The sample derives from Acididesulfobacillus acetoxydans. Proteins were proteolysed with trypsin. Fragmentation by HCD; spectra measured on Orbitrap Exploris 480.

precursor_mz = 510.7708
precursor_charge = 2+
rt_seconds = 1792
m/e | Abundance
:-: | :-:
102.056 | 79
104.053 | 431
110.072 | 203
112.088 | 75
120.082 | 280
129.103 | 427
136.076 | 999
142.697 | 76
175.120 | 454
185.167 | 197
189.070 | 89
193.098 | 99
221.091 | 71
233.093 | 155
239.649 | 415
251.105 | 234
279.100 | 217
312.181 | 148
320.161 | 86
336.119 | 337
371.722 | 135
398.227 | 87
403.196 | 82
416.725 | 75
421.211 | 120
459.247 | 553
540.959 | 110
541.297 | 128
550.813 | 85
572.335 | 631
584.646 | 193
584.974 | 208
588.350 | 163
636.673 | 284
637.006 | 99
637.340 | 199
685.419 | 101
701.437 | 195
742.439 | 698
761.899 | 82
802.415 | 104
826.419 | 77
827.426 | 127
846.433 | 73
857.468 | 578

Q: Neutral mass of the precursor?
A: Multiplying (m/z − 1.00728) by 2 gives a neutral mass of 1019.527 Da.

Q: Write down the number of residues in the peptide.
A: Its length is 8 residues.

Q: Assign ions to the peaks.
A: 175.120 = y1, 312.181 = y2, 459.247 = y3, 572.335 = y4, 685.419 = y5, 742.439 = y6, 371.722 = y6^2+, 857.468 = y7, 279.100 = b2, 336.119 = b3, 251.105 = a2, 110.072 = Imm-H, 112.088 = Imm-R-17, 120.082 = Imm-F, 136.076 = Imm-Y

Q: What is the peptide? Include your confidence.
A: YDGLIFHR (99%)

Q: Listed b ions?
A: b2 and b3.

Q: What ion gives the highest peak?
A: mz=136.076; ion=Imm-Y; description=the immonium ion of tyrosine